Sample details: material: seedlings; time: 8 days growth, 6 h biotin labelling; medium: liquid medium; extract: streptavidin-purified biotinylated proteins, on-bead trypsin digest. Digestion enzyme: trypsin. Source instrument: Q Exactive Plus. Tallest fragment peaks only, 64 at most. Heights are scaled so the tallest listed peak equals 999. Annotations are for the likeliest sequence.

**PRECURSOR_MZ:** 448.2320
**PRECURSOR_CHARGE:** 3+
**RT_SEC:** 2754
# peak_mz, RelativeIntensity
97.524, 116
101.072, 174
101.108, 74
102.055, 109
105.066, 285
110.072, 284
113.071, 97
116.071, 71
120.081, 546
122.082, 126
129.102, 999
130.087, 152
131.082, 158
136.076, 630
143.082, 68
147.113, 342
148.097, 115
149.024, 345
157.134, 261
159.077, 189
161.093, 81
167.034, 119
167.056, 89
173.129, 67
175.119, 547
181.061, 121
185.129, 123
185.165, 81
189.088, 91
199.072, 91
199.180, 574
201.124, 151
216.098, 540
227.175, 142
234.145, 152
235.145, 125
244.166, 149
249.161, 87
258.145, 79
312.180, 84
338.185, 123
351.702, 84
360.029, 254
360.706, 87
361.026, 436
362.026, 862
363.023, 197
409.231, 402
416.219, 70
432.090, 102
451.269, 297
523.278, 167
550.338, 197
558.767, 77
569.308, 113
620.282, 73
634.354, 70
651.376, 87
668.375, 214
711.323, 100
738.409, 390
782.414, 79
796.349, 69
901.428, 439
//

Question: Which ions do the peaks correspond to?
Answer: 175.12 y1 +R, 312.18 y2 +H, 409.23 y3 +P, 523.28 y4 +N, 901.43 y7 +YSQ, 558.77 y9²⁺ +SQ, 227.18 b2 +LL, 199.18 a2, 101.07 imm Q, 110.07 imm H, 136.08 imm Y

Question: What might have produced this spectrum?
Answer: LLSQYSQNPHR
ID confidence: very high
Alternative assignments: none found

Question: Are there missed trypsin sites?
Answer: Missed sites: 0.

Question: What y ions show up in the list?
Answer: y1, y2, y3, y4, y7 and y9.

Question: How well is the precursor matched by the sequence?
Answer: Calc. m/z 448.2336, error -3.6 ppm.

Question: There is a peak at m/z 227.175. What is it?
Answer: The annotation at m/z 227.175 is b2, which stands for the first 2 residues (LL), charge 1+.